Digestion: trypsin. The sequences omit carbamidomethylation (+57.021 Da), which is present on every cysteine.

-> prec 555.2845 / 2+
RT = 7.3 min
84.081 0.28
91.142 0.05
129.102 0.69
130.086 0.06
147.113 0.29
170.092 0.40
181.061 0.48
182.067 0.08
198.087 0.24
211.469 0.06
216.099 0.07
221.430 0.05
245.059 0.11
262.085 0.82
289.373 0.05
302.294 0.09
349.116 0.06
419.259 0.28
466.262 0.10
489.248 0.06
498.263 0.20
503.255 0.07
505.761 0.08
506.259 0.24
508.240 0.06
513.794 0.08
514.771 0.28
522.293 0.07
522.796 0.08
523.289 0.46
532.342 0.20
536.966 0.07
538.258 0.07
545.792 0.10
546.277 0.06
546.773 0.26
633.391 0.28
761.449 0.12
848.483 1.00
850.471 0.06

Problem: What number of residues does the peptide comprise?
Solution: It has 10 residues.

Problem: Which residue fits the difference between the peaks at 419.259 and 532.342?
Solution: The gap comes to 113.083. The residue that fits is leucine or isoleucine (L/I), residue mass 113.084.

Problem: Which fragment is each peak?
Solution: 848.483: y8+, 262.085: b2+, 129.102: y1-H2O+, 147.113: y1+, 419.259: y4+, 84.081: imm(K-NH3), 633.391: y6+, 546.773: precursor-NH3++, 198.087: b2-CH4SO+, 532.342: y5+, 498.263: y9++, 761.449: y7+, 245.059: b2-NH3+, 466.262: y9-CH4SO++, 216.099: internal SQ, 130.086: y1-NH3+, 349.116: b3+, 546.277: precursor-H2O++

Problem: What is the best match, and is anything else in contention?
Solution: NM(ox)SQTISGKK [99%]